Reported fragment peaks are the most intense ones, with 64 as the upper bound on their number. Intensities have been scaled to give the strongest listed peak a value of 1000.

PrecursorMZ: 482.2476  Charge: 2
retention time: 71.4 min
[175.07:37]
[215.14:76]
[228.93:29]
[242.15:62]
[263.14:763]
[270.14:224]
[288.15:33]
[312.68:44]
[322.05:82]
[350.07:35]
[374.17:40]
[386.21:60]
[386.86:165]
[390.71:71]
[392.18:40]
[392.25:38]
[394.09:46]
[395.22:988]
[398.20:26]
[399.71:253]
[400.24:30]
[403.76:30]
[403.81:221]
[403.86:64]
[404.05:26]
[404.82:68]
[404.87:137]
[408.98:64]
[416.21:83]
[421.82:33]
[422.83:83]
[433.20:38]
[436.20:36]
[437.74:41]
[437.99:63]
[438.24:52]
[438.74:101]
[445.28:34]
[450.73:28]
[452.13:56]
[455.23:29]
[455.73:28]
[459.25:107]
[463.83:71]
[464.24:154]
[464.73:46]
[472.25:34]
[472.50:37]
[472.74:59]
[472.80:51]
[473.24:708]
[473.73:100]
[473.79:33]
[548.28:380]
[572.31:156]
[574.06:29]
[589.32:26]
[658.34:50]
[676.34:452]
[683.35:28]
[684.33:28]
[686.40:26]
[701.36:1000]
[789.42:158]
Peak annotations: 263.14 -> y2 | 392.18 -> y3 | 548.28 -> y4 | 676.34 -> y5 | 789.42 -> y6 | 395.22 -> y6^2 | 175.07 -> b2 | 288.15 -> b3 | 416.21 -> b4 | 572.31 -> b5 | 701.36 -> b6 | 399.71 -> b7^2 | 374.17 -> y3-H2O | 658.34 -> y5-H2O | 386.21 -> y6-H2O^2 | 270.14 -> b3-H2O | 398.20 -> b4-H2O | 683.35 -> b6-H2O | 684.33 -> b6-NH3 | 390.71 -> b7-H2O^2 | 473.24 -> p-H2O^2 | 473.73 -> p-NH3^2 | 242.15 -> internal LQ
Rank 1: SSLQREPF (high, 99%)
Modified residues: none; Chemical formula: C42H66N12O14; Precursor mass error: -1.6 ppm; Matched intensity: 70%; Cleavages seen: 6 of 7; Neutral mass: 962.481 Da; Order not fixed by the main ion series: none

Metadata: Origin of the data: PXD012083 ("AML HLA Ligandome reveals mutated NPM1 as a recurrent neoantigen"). The sample was obtained from Homo sapiens. Recorded for this sample: material: peripheral blood mononuclear cells; clinical group: acute myeloid leukemia; extract: HLA-bound peptides (immunoprecipitation). No enzymatic digestion preceded the measurement of these peptides. Ions fragmented via CID.